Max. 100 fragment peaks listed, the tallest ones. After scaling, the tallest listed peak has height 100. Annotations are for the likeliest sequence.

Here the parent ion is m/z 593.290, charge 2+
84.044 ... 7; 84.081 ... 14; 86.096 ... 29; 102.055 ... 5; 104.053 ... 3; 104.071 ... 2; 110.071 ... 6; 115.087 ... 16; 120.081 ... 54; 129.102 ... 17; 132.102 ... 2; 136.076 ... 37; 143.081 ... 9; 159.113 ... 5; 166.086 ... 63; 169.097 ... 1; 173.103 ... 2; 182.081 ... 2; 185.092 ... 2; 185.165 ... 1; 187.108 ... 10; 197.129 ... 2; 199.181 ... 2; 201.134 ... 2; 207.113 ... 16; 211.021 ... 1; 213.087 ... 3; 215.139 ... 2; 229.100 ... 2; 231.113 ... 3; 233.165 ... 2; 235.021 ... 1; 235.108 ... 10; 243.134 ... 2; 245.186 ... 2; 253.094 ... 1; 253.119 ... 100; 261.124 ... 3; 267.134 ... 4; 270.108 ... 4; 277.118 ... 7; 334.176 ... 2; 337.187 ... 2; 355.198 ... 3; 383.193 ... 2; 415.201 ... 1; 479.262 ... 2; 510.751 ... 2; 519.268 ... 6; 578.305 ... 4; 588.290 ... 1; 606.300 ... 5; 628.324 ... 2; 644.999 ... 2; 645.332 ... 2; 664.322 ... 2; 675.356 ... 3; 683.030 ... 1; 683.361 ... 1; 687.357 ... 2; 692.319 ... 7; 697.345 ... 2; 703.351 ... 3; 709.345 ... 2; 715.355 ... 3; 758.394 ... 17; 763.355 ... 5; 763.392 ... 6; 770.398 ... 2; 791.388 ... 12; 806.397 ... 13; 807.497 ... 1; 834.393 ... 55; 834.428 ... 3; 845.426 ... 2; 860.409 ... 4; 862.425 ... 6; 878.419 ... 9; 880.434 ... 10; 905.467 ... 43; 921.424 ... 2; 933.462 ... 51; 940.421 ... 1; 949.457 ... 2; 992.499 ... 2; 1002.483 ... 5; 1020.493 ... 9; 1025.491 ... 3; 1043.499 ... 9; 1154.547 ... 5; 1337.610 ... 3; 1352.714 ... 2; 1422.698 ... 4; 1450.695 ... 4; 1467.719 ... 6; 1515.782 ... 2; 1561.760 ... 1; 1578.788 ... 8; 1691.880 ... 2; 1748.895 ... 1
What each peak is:
166.086: y1 +F
253.119: y2 +S
880.434: y8
1043.499: y9 +Y
143.081: b2 +AA
519.268: b5 +YGR
606.300: b6 +S
703.351: b7 +P
834.393: b8 +M
933.462: b9 +V
1020.493: b10 +S
510.751: b10^2+
235.108: y2-18
334.176: y3-18
862.425: y8-18
1025.491: y9-18
588.290: b6-18
1002.483: b10-18
115.087: a2
578.305: a6
675.356: a7
806.397: a8
905.467: a9
992.499: a10
159.113: int(VS-28)
169.097: int(VS-18)
185.092: int(SP)
187.108: int(VS)
229.100: int(PM)
415.201: int(SPMV)
104.053: imm M
120.081: imm F
136.076: imm Y
Leading candidate: AAYGRSPMVSF 0.99
Elemental formula: C53H80N14O15S | Share of listed intensity explained: 66% | Precursor neutral mass: 1184.565 Da | Stretches of unproven order: G4-R5

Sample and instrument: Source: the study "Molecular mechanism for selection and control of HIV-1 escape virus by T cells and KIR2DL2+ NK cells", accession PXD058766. The study's record names Homo sapiens and Human immunodeficiency virus 1. Sample conditions: strain: CD4.221-C*12:02; material: B lymphoblastoid cells; treatment: HIV-1 NL4-3 PolV472A infection; genotype: virus Pol V472A mutant; time: 3 days post infection; extract: HLA class I peptides (W6/32 immunoprecipitation); fraction: even fraction pool. No protease step here; the peptides were measured undigested. The experiment used Q Exactive HF as its mass spectrometer.